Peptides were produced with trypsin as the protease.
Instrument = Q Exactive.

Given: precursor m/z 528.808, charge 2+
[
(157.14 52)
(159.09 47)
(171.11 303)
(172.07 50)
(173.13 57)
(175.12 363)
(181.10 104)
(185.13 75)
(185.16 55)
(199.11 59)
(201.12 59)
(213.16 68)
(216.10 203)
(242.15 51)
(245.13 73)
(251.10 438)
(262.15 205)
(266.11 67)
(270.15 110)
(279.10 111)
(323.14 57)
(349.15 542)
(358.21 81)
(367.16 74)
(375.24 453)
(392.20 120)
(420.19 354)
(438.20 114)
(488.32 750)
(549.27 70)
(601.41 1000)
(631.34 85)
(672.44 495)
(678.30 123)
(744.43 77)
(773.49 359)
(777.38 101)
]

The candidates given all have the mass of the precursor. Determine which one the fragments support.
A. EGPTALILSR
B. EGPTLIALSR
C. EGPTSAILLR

EGPTALILSR, choice A. b and y ion matches: 7 for A, 5 for B and 3 for C.

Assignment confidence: high
Labelled peaks:
mz,ion
157.14,internal AL-CO
171.11,internal PT-CO
173.13,internal LS-CO
175.12,y1
181.10,internal PT-H2O
185.13,internal AL
199.11,internal PT
201.12,internal LS
245.13,y2-NH3
262.15,y2
266.11,b3-H2O
270.15,internal PTA
358.21,y3-NH3
367.16,b4-H2O
375.24,y3
438.20,b5-H2O
488.32,y4
601.41,y5
672.44,y6
773.49,y7